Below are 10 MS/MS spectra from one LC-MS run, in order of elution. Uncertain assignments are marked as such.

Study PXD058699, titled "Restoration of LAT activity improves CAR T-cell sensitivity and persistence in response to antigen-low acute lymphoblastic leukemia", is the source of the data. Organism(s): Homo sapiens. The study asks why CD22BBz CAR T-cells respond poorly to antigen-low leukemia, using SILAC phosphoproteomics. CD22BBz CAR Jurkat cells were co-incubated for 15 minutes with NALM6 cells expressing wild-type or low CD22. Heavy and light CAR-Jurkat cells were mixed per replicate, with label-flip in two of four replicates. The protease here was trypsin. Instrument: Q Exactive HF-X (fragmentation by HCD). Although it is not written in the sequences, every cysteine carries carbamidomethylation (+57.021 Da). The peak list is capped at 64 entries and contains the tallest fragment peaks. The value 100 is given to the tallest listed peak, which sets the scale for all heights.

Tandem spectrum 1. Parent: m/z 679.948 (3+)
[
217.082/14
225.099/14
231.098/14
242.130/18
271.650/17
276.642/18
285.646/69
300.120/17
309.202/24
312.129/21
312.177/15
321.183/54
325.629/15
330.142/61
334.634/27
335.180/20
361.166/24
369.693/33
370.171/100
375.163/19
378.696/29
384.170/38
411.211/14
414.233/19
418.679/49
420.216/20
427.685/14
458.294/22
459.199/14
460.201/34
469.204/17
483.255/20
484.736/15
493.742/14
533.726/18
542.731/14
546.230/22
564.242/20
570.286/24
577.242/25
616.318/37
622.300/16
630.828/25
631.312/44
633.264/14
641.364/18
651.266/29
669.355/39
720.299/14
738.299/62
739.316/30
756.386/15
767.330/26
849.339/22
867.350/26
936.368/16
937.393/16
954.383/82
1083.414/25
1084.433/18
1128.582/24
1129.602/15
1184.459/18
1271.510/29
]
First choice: R(+6)GGHS(ph)SVSTESESSSFHSS
Assignment confidence: fairly high, 95%
Formula: C71[13C]6H119N26O37P; Monoisotopic mass: 2036.8168 Da
Explained peaks:
[
217.082/14 "internal-ES"
225.099/14 "internal-HS"
231.098/14 "internal-TE"
242.130/18 "b5-H3PO4^2"
271.650/17 "unknown"
276.642/18 "unknown"
285.646/69 "b6-H3PO4^2"
300.120/17 "unknown"
309.202/24 "unknown"
312.129/21 "y3-H2O"
312.177/15 "unknown"
321.183/54 "unknown"
325.629/15 "b6-H2O^2"
330.142/61 "y3"
334.634/27 "b6^2"
335.180/20 "b7-H3PO4^2"
361.166/24 "unknown"
369.693/33 "unknown"
370.171/100 "unknown"
375.163/19 "b7-H2O^2"
378.696/29 "b8-H3PO4^2"
384.170/38 "b7^2"
411.211/14 "unknown"
414.233/19 "b4"
418.679/49 "b8-H2O^2"
420.216/20 "unknown"
427.685/14 "b8^2"
458.294/22 "unknown"
459.199/14 "y4-H2O"
460.201/34 "unknown"
469.204/17 "b9-H2O^2"
483.255/20 "b5-H3PO4"
484.736/15 "unknown"
493.742/14 "b10-H3PO4^2"
533.726/18 "b10-H2O^2"
542.731/14 "b10^2"
546.230/22 "y5-H2O"
564.242/20 "y5"
570.286/24 "b6-H3PO4"
577.242/25 "b11-H2O^2"
616.318/37 "unknown"
622.300/16 "unknown"
630.828/25 "unknown"
631.312/44 "unknown"
633.264/14 "y6-H2O"
641.364/18 "unknown"
651.266/29 "y6"
669.355/39 "b7-H3PO4"
720.299/14 "y7-H2O"
738.299/62 "y7"
739.316/30 "unknown"
756.386/15 "b8-H3PO4"
767.330/26 "b7"
849.339/22 "y8-H2O"
867.350/26 "y8"
936.368/16 "y9-H2O"
937.393/16 "b9-H2O"
954.383/82 "y9"
1083.414/25 "y10"
1084.433/18 "unknown"
1128.582/24 "unknown"
1129.602/15 "unknown"
1184.459/18 "y11"
1271.510/29 "y12"
]

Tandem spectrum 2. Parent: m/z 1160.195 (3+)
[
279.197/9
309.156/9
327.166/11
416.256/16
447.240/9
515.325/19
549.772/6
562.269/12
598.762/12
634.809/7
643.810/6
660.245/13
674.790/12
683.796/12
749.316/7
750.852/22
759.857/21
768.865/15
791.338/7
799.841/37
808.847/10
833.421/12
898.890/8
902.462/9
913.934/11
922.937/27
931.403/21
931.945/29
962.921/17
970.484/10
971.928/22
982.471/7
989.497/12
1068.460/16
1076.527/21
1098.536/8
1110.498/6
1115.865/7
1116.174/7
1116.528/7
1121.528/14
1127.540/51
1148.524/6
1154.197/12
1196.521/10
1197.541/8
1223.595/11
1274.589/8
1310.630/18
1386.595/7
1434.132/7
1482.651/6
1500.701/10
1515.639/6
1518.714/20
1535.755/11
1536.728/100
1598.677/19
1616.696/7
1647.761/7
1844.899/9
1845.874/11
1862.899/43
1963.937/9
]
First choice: R(+6)TNS(ph)DSALHQSTMTPTQPESFSSGSQDVHQK(+4)
Assignment confidence: low, 60%
Not ruled out: R(+6)T(ph)NSDSALHQSTMTPTQPESFSSGSQDVHQK(+4), very low, 35%
These differ only in where the modification sits.
Explained peaks, assuming the first:
[
279.197/9 "y2"
309.156/9 "internal-PTQ-H2O"
327.166/11 "internal-PTQ"
416.256/16 "y3"
447.240/9 "b4-H3PO4"
515.325/19 "y4"
549.772/6 "b10-H3PO4^2"
562.269/12 "b5-H3PO4"
598.762/12 "b10^2"
634.809/7 "unknown"
643.810/6 "b12-H3PO4^2"
660.245/13 "b5"
674.790/12 "unknown"
683.796/12 "b12-H2O^2"
749.316/7 "b13-H2O^2"
750.852/22 "unknown"
759.857/21 "b14-H3PO4^2"
768.865/15 "y14^2"
791.338/7 "unknown"
799.841/37 "b14-H2O^2"
808.847/10 "b14^2"
833.421/12 "b8-H3PO4"
898.890/8 "b16-H2O^2"
902.462/9 "y8"
913.934/11 "unknown"
922.937/27 "b17-H3PO4^2"
931.403/21 "b8"
931.945/29 "y17^2"
962.921/17 "b17-H2O^2"
970.484/10 "b9-H3PO4"
971.928/22 "b17^2"
982.471/7 "y18^2"
989.497/12 "y9"
1068.460/16 "b9"
1076.527/21 "y10"
1098.536/8 "b10-H3PO4"
1110.498/6 "unknown"
1115.865/7 "unknown"
1116.174/7 "unknown"
1116.528/7 "unknown"
1121.528/14 "unknown"
1127.540/51 "prec-H3PO4^3"
1148.524/6 "unknown"
1154.197/12 "prec-H2O^3"
1196.521/10 "b10"
1197.541/8 "y22-NH3^2"
1223.595/11 "y11"
1274.589/8 "y23^2"
1310.630/18 "y12"
1386.595/7 "unknown"
1434.132/7 "unknown"
1482.651/6 "unknown"
1500.701/10 "unknown"
1515.639/6 "b13"
1518.714/20 "b14-H3PO4"
1535.755/11 "unknown"
1536.728/100 "y14"
1598.677/19 "b14-H2O"
1616.696/7 "b14"
1647.761/7 "y15-NH3"
1844.899/9 "unknown"
1845.874/11 "y17-NH3"
1862.899/43 "y17"
1963.937/9 "y18"
]

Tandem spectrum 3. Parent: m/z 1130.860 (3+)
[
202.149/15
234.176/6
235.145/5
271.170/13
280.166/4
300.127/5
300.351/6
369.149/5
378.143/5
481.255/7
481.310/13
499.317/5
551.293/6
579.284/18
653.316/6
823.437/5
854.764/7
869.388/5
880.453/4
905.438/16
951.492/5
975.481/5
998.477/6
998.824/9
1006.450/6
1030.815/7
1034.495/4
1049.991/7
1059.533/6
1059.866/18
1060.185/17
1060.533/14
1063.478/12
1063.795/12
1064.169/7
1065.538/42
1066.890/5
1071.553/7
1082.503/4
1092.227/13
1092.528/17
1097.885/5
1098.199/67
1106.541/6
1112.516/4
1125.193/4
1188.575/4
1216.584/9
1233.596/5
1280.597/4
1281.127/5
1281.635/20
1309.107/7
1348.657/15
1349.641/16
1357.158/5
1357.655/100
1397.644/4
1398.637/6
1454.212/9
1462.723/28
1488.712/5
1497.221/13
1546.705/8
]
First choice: S(ph)K(+4)S(ph)PIPGQGYLGTER(+6)PSSVSSVHSEGDYHR(+6)
Assignment confidence: fairly high, 90%
Formula: C125[13C]12H210[2H]4N42O54P2; Monoisotopic mass: 3389.5419 Da
Explained peaks:
[
202.149/15 "b2-H3PO4"
234.176/6 "unknown"
235.145/5 "unknown"
271.170/13 "unknown"
280.166/4 "unknown"
300.127/5 "b2"
300.351/6 "unknown"
369.149/5 "b3-H3PO4"
378.143/5 "internal-S(ph)PI"
481.255/7 "y3"
481.310/13 "unknown"
499.317/5 "unknown"
551.293/6 "unknown"
579.284/18 "b5-H3PO4"
653.316/6 "y5"
823.437/5 "unknown"
854.764/7 "unknown"
869.388/5 "y7"
880.453/4 "unknown"
905.438/16 "unknown"
951.492/5 "unknown"
975.481/5 "y27^3"
998.477/6 "unknown"
998.824/9 "unknown"
1006.450/6 "y8"
1030.815/7 "unknown"
1034.495/4 "unknown"
1049.991/7 "y19^2"
1059.533/6 "unknown"
1059.866/18 "unknown"
1060.185/17 "unknown"
1060.533/14 "unknown"
1063.478/12 "unknown"
1063.795/12 "unknown"
1064.169/7 "unknown"
1065.538/42 "unknown"
1066.890/5 "unknown"
1071.553/7 "unknown"
1082.503/4 "unknown"
1092.227/13 "unknown"
1092.528/17 "unknown"
1097.885/5 "unknown"
1098.199/67 "prec-H3PO4^3"
1106.541/6 "y20^2"
1112.516/4 "unknown"
1125.193/4 "prec-NH3^3"
1188.575/4 "unknown"
1216.584/9 "y22^2"
1233.596/5 "unknown"
1280.597/4 "y23^2"
1281.127/5 "unknown"
1281.635/20 "unknown"
1309.107/7 "y24^2"
1348.657/15 "y25-H2O^2"
1349.641/16 "unknown"
1357.158/5 "unknown"
1357.655/100 "y25^2"
1397.644/4 "unknown"
1398.637/6 "unknown"
1454.212/9 "y27-NH3^2"
1462.723/28 "y27^2"
1488.712/5 "unknown"
1497.221/13 "y28-H3PO4^2"
1546.705/8 "unknown"
]

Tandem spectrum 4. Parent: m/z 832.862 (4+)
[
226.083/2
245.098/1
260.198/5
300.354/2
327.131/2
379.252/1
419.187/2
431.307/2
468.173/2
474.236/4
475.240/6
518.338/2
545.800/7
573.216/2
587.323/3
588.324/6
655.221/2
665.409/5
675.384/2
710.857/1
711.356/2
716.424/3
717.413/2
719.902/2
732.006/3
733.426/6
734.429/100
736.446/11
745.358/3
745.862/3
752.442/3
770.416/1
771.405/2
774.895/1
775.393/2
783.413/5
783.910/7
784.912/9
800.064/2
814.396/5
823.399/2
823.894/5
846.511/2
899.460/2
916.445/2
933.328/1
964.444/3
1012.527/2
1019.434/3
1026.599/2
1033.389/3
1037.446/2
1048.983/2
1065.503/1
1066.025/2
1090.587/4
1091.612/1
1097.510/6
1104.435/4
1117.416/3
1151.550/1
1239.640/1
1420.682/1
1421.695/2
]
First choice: S(ph)PHSPS(ph)PIATPPSQSSSCSDAPM(ox)LSTVHSAK(+4)
Assignment confidence: very low, 20%
Not ruled out: S(ph)PHS(ph)PSPIATPPSQSSSCSDAPM(ox)LSTVHSAK(+4), very low, 20%; SPHS(ph)PS(ph)PIATPPSQSSSCSDAPM(ox)LSTVHSAK(+4), very low, 15%; another sequence or form, low, 45%
These differ only in where the modification sits.
Explained peaks, assuming the first:
[
226.083/2 "unknown"
245.098/1 "unknown"
260.198/5 "unknown"
300.354/2 "unknown"
327.131/2 "unknown"
379.252/1 "unknown"
419.187/2 "unknown"
431.307/2 "unknown"
468.173/2 "unknown"
474.236/4 "unknown"
475.240/6 "unknown"
518.338/2 "unknown"
545.800/7 "y10^2"
573.216/2 "unknown"
587.323/3 "unknown"
588.324/6 "unknown"
655.221/2 "b6-H3PO4"
665.409/5 "unknown"
675.384/2 "unknown"
710.857/1 "unknown"
711.356/2 "unknown"
716.424/3 "unknown"
717.413/2 "unknown"
719.902/2 "unknown"
732.006/3 "y21^3"
733.426/6 "y7"
734.429/100 "unknown"
736.446/11 "unknown"
745.358/3 "unknown"
745.862/3 "unknown"
752.442/3 "unknown"
770.416/1 "unknown"
771.405/2 "unknown"
774.895/1 "unknown"
775.393/2 "unknown"
783.413/5 "unknown"
783.910/7 "unknown"
784.912/9 "unknown"
800.064/2 "unknown"
814.396/5 "unknown"
823.399/2 "unknown"
823.894/5 "unknown"
846.511/2 "y8"
899.460/2 "unknown"
916.445/2 "unknown"
933.328/1 "unknown"
964.444/3 "unknown"
1012.527/2 "unknown"
1019.434/3 "unknown"
1026.599/2 "unknown"
1033.389/3 "unknown"
1037.446/2 "b10-H3PO4"
1048.983/2 "y20^2"
1065.503/1 "unknown"
1066.025/2 "unknown"
1090.587/4 "y10"
1091.612/1 "unknown"
1097.510/6 "y21^2"
1104.435/4 "unknown"
1117.416/3 "b10-H2O"
1151.550/1 "unknown"
1239.640/1 "unknown"
1420.682/1 "unknown"
1421.695/2 "unknown"
]

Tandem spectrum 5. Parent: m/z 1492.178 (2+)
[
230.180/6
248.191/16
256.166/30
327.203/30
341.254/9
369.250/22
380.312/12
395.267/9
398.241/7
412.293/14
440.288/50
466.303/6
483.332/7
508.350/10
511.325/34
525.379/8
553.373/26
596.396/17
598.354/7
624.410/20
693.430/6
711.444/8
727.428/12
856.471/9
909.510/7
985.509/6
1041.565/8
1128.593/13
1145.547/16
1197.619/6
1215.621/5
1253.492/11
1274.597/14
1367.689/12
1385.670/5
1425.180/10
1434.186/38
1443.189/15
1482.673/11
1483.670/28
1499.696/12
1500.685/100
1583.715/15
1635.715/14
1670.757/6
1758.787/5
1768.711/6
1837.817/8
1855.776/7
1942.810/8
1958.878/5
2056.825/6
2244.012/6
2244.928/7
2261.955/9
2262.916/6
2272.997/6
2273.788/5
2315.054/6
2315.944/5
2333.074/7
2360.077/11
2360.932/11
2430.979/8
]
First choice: LAALALASSENSSST(ph)PEECEEMSEK(+4)PK(+4)
Assignment confidence: fairly high, 90%
Formula: C118H188[2H]8N31O52PS2; Monoisotopic mass: 2982.3327 Da
Explained peaks:
[
230.180/6 "y2-H2O"
248.191/16 "y2"
256.166/30 "b3"
327.203/30 "internal-AALA"
341.254/9 "a4"
369.250/22 "b4"
380.312/12 "y3"
395.267/9 "unknown"
398.241/7 "unknown"
412.293/14 "a5"
440.288/50 "b5"
466.303/6 "unknown"
483.332/7 "unknown"
508.350/10 "unknown"
511.325/34 "unknown"
525.379/8 "a6"
553.373/26 "b6"
596.396/17 "unknown"
598.354/7 "unknown"
624.410/20 "b7"
693.430/6 "b8-H2O"
711.444/8 "b8"
727.428/12 "y6"
856.471/9 "y7"
909.510/7 "b10-H2O"
985.509/6 "y8"
1041.565/8 "b11"
1128.593/13 "b12"
1145.547/16 "y9"
1197.619/6 "b13-H2O"
1215.621/5 "b13"
1253.492/11 "unknown"
1274.597/14 "y10"
1367.689/12 "unknown"
1385.670/5 "unknown"
1425.180/10 "unknown"
1434.186/38 "unknown"
1443.189/15 "prec-H3PO4^2"
1482.673/11 "y12-H2O"
1483.670/28 "b15"
1499.696/12 "unknown"
1500.685/100 "y12"
1583.715/15 "y13-H3PO4"
1635.715/14 "unknown"
1670.757/6 "y14-H3PO4"
1758.787/5 "unknown"
1768.711/6 "unknown"
1837.817/8 "unknown"
1855.776/7 "y15"
1942.810/8 "y16"
1958.878/5 "y17-H3PO4"
2056.825/6 "y17"
2244.012/6 "unknown"
2244.928/7 "unknown"
2261.955/9 "y20-H3PO4"
2262.916/6 "unknown"
2272.997/6 "unknown"
2273.788/5 "unknown"
2315.054/6 "unknown"
2315.944/5 "unknown"
2333.074/7 "unknown"
2360.077/11 "unknown"
2360.932/11 "unknown"
2430.979/8 "y21"
]

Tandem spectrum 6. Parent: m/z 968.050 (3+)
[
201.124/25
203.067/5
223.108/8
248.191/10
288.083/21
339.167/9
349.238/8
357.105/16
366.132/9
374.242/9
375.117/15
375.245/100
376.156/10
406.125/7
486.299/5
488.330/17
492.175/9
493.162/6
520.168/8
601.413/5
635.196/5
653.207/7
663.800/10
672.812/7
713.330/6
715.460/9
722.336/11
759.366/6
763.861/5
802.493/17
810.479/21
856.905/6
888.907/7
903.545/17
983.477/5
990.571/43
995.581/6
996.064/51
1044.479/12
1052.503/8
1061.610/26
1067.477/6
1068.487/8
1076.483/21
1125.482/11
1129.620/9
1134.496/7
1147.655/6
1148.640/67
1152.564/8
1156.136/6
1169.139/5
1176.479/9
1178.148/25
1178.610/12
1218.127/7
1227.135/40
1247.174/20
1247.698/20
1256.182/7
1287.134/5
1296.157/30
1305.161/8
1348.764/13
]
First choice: DGDSYDPYDFS(ph)DTEEEM(ox)PQVHTPK(+4)
Assignment confidence: low, 55%
Not ruled out: DGDSYDPYDFSDT(ph)EEEM(ox)PQVHTPK(+4), very low, 35%
These differ only in where the modification sits.
Explained peaks, assuming the first:
[
201.124/25 "unknown"
203.067/5 "unknown"
223.108/8 "unknown"
248.191/10 "y2"
288.083/21 "b3"
339.167/9 "unknown"
349.238/8 "y3"
357.105/16 "b4-H2O"
366.132/9 "unknown"
374.242/9 "unknown"
375.117/15 "b4"
375.245/100 "unknown"
376.156/10 "unknown"
406.125/7 "unknown"
486.299/5 "y4"
488.330/17 "unknown"
492.175/9 "unknown"
493.162/6 "unknown"
520.168/8 "b5-H2O"
601.413/5 "unknown"
635.196/5 "b6-H2O"
653.207/7 "b6"
663.800/10 "unknown"
672.812/7 "unknown"
713.330/6 "unknown"
715.460/9 "unknown"
722.336/11 "unknown"
759.366/6 "unknown"
763.861/5 "unknown"
802.493/17 "unknown"
810.479/21 "y7"
856.905/6 "unknown"
888.907/7 "y15-H3PO4^2"
903.545/17 "unknown"
983.477/5 "unknown"
990.571/43 "unknown"
995.581/6 "unknown"
996.064/51 "unknown"
1044.479/12 "unknown"
1052.503/8 "unknown"
1061.610/26 "unknown"
1067.477/6 "unknown"
1068.487/8 "unknown"
1076.483/21 "y18-H3PO4^2"
1125.482/11 "unknown"
1129.620/9 "unknown"
1134.496/7 "unknown"
1147.655/6 "unknown"
1148.640/67 "unknown"
1152.564/8 "unknown"
1156.136/6 "unknown"
1169.139/5 "unknown"
1176.479/9 "unknown"
1178.148/25 "unknown"
1178.610/12 "unknown"
1218.127/7 "unknown"
1227.135/40 "unknown"
1247.174/20 "unknown"
1247.698/20 "unknown"
1256.182/7 "unknown"
1287.134/5 "unknown"
1296.157/30 "unknown"
1305.161/8 "unknown"
1348.764/13 "unknown"
]

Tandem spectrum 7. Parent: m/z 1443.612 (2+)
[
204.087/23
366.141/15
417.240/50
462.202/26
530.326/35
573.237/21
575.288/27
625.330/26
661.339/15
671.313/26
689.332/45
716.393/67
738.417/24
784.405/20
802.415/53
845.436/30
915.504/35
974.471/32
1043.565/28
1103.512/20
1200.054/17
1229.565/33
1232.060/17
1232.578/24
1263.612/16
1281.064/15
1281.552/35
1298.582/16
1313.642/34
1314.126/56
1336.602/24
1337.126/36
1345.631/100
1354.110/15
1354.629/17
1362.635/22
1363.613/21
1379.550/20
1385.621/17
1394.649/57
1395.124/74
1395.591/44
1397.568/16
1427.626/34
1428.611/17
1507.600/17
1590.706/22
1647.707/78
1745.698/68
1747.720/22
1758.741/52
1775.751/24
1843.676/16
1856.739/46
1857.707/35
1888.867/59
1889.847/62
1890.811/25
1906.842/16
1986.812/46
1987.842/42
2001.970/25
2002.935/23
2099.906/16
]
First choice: VQSGM(ox)GLILQGYES(ph)GS(ph)EEEGEIHEK(+4)
Assignment confidence: medium, 80%
Not ruled out: VQSGM(ox)GLILQGY(ph)ESGS(ph)EEEGEIHEK(+4), very low, 15%
These differ only in where the modification sits.
Explained peaks, assuming the first:
[
204.087/23 "unknown"
366.141/15 "unknown"
417.240/50 "y3"
462.202/26 "unknown"
530.326/35 "y4"
573.237/21 "unknown"
575.288/27 "unknown"
625.330/26 "b7-CH4SO"
661.339/15 "a7"
671.313/26 "b7-H2O"
689.332/45 "b7"
716.393/67 "y6"
738.417/24 "b8-CH4SO"
784.405/20 "b8-H2O"
802.415/53 "b8"
845.436/30 "y7"
915.504/35 "b9"
974.471/32 "y8"
1043.565/28 "b10"
1103.512/20 "y9"
1200.054/17 "unknown"
1229.565/33 "y11-H3PO4"
1232.060/17 "unknown"
1232.578/24 "unknown"
1263.612/16 "unknown"
1281.064/15 "y23-H3PO4^2"
1281.552/35 "unknown"
1298.582/16 "unknown"
1313.642/34 "unknown"
1314.126/56 "unknown"
1336.602/24 "unknown"
1337.126/36 "unknown"
1345.631/100 "unknown"
1354.110/15 "unknown"
1354.629/17 "unknown"
1362.635/22 "unknown"
1363.613/21 "unknown"
1379.550/20 "unknown"
1385.621/17 "unknown"
1394.649/57 "unknown"
1395.124/74 "unknown"
1395.591/44 "unknown"
1397.568/16 "unknown"
1427.626/34 "unknown"
1428.611/17 "unknown"
1507.600/17 "unknown"
1590.706/22 "unknown"
1647.707/78 "unknown"
1745.698/68 "y15-H3PO4"
1747.720/22 "unknown"
1758.741/52 "unknown"
1775.751/24 "unknown"
1843.676/16 "y15"
1856.739/46 "unknown"
1857.707/35 "unknown"
1888.867/59 "unknown"
1889.847/62 "unknown"
1890.811/25 "unknown"
1906.842/16 "unknown"
1986.812/46 "y17-H3PO4"
1987.842/42 "unknown"
2001.970/25 "unknown"
2002.935/23 "unknown"
2099.906/16 "y18-H3PO4"
]

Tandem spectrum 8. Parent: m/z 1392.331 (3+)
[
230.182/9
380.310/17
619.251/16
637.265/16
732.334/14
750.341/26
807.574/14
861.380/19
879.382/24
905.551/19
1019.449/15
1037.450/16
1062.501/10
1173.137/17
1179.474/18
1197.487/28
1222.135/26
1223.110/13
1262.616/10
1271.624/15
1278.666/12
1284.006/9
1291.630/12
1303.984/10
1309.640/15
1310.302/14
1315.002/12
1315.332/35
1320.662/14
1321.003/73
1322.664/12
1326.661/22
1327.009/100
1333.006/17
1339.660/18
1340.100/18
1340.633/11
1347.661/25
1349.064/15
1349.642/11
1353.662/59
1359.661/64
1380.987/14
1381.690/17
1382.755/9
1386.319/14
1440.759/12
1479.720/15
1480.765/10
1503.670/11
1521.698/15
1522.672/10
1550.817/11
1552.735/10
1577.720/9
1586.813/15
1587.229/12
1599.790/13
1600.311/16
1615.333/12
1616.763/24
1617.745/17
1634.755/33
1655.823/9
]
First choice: EGPTDHLESACPLNLPLQNNHTAADMYLS(ph)PVR(+6)S(ph)PK(+4)K(+4)
Assignment confidence: medium, 80%
Not ruled out: another sequence or form, very low, 20%
Explained peaks:
[
230.182/9 "internal-PK(+4)"
380.310/17 "y3"
619.251/16 "b6-H2O"
637.265/16 "b6"
732.334/14 "b7-H2O"
750.341/26 "b7"
807.574/14 "y7-H3PO4"
861.380/19 "b8-H2O"
879.382/24 "b8"
905.551/19 "y7"
1019.449/15 "b10-H2O"
1037.450/16 "b10"
1062.501/10 "unknown"
1173.137/17 "unknown"
1179.474/18 "b11-H2O"
1197.487/28 "b11"
1222.135/26 "y21-H3PO4^2"
1223.110/13 "unknown"
1262.616/10 "y21-NH3^2"
1271.624/15 "unknown"
1278.666/12 "y22-H3PO4^2"
1284.006/9 "unknown"
1291.630/12 "unknown"
1303.984/10 "unknown"
1309.640/15 "unknown"
1310.302/14 "unknown"
1315.002/12 "unknown"
1315.332/35 "unknown"
1320.662/14 "unknown"
1321.003/73 "unknown"
1322.664/12 "unknown"
1326.661/22 "unknown"
1327.009/100 "unknown"
1333.006/17 "unknown"
1339.660/18 "unknown"
1340.100/18 "b25-NH3^2"
1340.633/11 "unknown"
1347.661/25 "unknown"
1349.064/15 "unknown"
1349.642/11 "unknown"
1353.662/59 "unknown"
1359.661/64 "prec-H3PO4^3"
1380.987/14 "unknown"
1381.690/17 "unknown"
1382.755/9 "unknown"
1386.319/14 "prec-H2O^3"
1440.759/12 "y25-H3PO4^2"
1479.720/15 "y11"
1480.765/10 "y25-H2O^2"
1503.670/11 "b14-H2O"
1521.698/15 "unknown"
1522.672/10 "unknown"
1550.817/11 "unknown"
1552.735/10 "unknown"
1577.720/9 "y12-NH3"
1586.813/15 "unknown"
1587.229/12 "unknown"
1599.790/13 "y28-H3PO4^2"
1600.311/16 "unknown"
1615.333/12 "unknown"
1616.763/24 "b15-H2O"
1617.745/17 "b15-NH3"
1634.755/33 "b15"
1655.823/9 "unknown"
]

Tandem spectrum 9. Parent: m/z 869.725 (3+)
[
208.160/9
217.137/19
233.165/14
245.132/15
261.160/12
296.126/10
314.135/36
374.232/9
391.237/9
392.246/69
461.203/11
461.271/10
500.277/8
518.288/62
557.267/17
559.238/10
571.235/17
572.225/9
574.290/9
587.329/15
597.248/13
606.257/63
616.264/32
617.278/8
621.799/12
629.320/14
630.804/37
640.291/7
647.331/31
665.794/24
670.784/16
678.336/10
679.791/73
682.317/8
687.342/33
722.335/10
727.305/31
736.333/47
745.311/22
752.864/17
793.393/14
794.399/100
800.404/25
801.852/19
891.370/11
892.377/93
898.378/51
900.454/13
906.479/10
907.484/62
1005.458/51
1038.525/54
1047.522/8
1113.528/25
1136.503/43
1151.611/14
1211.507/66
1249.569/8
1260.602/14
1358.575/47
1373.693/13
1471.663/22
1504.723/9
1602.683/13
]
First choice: SGS(ph)PR(+6)PTEPTDFLMLFEGS(ph)PSGK(+4)
Assignment confidence: medium, 70%
Not ruled out: S(ph)GSPR(+6)PTEPTDFLMLFEGS(ph)PSGK(+4), very low, 25%
These differ only in where the modification sits.
Explained peaks, assuming the first:
[
208.160/9 "y2"
217.137/19 "internal-LM-CO"
233.165/14 "internal-FL-CO"
245.132/15 "internal-LM"
261.160/12 "internal-FL"
296.126/10 "internal-PTD-H2O"
314.135/36 "internal-PTD"
374.232/9 "y4-H2O"
391.237/9 "unknown"
392.246/69 "y4"
461.203/11 "internal-PTDF"
461.271/10 "y5-H3PO4"
500.277/8 "unknown"
518.288/62 "y6-H3PO4"
557.267/17 "b11-H3PO4^2"
559.238/10 "y5"
571.235/17 "b5"
572.225/9 "unknown"
574.290/9 "internal-PTDFL"
587.329/15 "internal-PR(+6)PTE"
597.248/13 "b11-H2O^2"
606.257/63 "b11^2"
616.264/32 "y6"
617.278/8 "unknown"
621.799/12 "unknown"
629.320/14 "unknown"
630.804/37 "b12-H3PO4^2"
640.291/7 "unknown"
647.331/31 "y7-H3PO4"
665.794/24 "unknown"
670.784/16 "b12-H2O^2"
678.336/10 "unknown"
679.791/73 "b12^2"
682.317/8 "unknown"
687.342/33 "b13-H3PO4^2"
722.335/10 "unknown"
727.305/31 "y7-H2O"
736.333/47 "b13^2"
745.311/22 "y7"
752.864/17 "b14-H3PO4^2"
793.393/14 "unknown"
794.399/100 "y8-H3PO4"
800.404/25 "b8-H3PO4"
801.852/19 "b14^2"
891.370/11 "unknown"
892.377/93 "y8"
898.378/51 "b8"
900.454/13 "unknown"
906.479/10 "unknown"
907.484/62 "y9-H3PO4"
1005.458/51 "y9"
1038.525/54 "y10-H3PO4"
1047.522/8 "unknown"
1113.528/25 "b11-H3PO4"
1136.503/43 "y10"
1151.611/14 "y11-H3PO4"
1211.507/66 "b11"
1249.569/8 "unknown"
1260.602/14 "b12-H3PO4"
1358.575/47 "b12"
1373.693/13 "b13-H3PO4"
1471.663/22 "b13"
1504.723/9 "b14-H3PO4"
1602.683/13 "unknown"
]

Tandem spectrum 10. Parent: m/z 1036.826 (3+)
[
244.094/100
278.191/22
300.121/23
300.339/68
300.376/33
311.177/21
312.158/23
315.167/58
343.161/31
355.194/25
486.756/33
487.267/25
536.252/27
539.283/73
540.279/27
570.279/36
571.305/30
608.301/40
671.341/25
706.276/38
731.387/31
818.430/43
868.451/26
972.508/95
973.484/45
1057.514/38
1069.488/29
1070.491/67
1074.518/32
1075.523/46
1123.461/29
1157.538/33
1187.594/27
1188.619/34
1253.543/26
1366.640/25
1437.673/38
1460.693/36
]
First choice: DAGVGGLTQAGFLSGELALNS(ph)PGPLS(ph)PSGM(ox)K(+4)
Assignment confidence: fairly high, 85%
Not ruled out: another sequence or form, very low, 15%
Formula: C127H204[2H]4N34O50P2S; Monoisotopic mass: 3107.4226 Da
Explained peaks:
[
244.094/100 "b3"
278.191/22 "unknown"
300.121/23 "unknown"
300.339/68 "unknown"
300.376/33 "unknown"
311.177/21 "unknown"
312.158/23 "unknown"
315.167/58 "a4"
343.161/31 "b4"
355.194/25 "y3"
486.756/33 "y10-H3PO4^2"
487.267/25 "unknown"
536.252/27 "unknown"
539.283/73 "y5"
540.279/27 "unknown"
570.279/36 "b7"
571.305/30 "unknown"
608.301/40 "y6-H3PO4"
671.341/25 "b8"
706.276/38 "y6"
731.387/31 "unknown"
818.430/43 "y8-H3PO4"
868.451/26 "unknown"
972.508/95 "y10-H3PO4"
973.484/45 "unknown"
1057.514/38 "b12-NH3"
1069.488/29 "unknown"
1070.491/67 "y10"
1074.518/32 "b12"
1075.523/46 "unknown"
1123.461/29 "unknown"
1157.538/33 "unknown"
1187.594/27 "b13"
1188.619/34 "unknown"
1253.543/26 "y12-H3PO4"
1366.640/25 "y13-H3PO4"
1437.673/38 "y14-H3PO4"
1460.693/36 "b16"
]